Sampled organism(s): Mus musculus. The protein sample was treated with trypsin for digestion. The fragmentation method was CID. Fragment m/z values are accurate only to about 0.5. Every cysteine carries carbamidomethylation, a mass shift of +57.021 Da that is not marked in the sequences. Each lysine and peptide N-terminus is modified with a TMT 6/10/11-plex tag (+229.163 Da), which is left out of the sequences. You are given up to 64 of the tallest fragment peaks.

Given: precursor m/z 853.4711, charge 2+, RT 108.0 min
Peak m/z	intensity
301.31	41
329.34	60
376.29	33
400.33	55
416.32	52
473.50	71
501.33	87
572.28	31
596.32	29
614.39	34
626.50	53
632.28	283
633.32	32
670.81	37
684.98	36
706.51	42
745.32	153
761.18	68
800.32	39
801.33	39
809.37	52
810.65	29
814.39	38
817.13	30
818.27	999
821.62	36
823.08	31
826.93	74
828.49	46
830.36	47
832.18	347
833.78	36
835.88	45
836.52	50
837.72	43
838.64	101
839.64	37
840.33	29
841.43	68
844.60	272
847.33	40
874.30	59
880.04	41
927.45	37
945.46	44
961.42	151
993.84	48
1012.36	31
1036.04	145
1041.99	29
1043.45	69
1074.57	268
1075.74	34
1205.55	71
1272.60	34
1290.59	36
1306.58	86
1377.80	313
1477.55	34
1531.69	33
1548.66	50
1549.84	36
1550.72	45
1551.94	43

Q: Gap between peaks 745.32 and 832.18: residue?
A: Measured gap 86.86 versus residue mass 87.03: a match to serine (S).

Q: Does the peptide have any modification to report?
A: None.

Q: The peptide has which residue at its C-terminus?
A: Residue: arginine (R).

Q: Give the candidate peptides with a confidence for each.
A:
1. VATMLSLESELQR	high, 99%

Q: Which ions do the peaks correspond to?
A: 416.32 (y3 +LQR) | 761.18 (y6 +ESE) | 874.30 (y7 +L) | 961.42 (y8 +S) | 1205.55 (y10 +ML) | 1306.58 (y11 +T) | 1377.80 (y12 +A) | 329.34 (b1 +V) | 400.33 (b2 +A) | 501.33 (b3 +T) | 745.32 (b5 +ML) | 832.18 (b6 +S) | 945.46 (b7 +L) | 1290.59 (b10 +ESE) | 1531.69 (b12 +LQ) | 814.39 (b6-H2O) | 927.45 (b7-H2O) | 1272.60 (b10-H2O) | 301.31 (a1) | 632.28 (y5 or b4) | 1074.57 (y9 or b8) | 844.60 (precursor-H2O++)

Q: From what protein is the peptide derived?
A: Kinesin heavy chain isoform 5A (Kif5a, P33175), residues 523 to 535.

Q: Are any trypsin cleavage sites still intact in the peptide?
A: None.

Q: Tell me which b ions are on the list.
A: b1, b2, b3, b5, b6, b7, b10 and b12.

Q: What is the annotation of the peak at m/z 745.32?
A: The peak at m/z 745.32 is the ion b5, which here means the first 5 residues (VATML), charge 1+.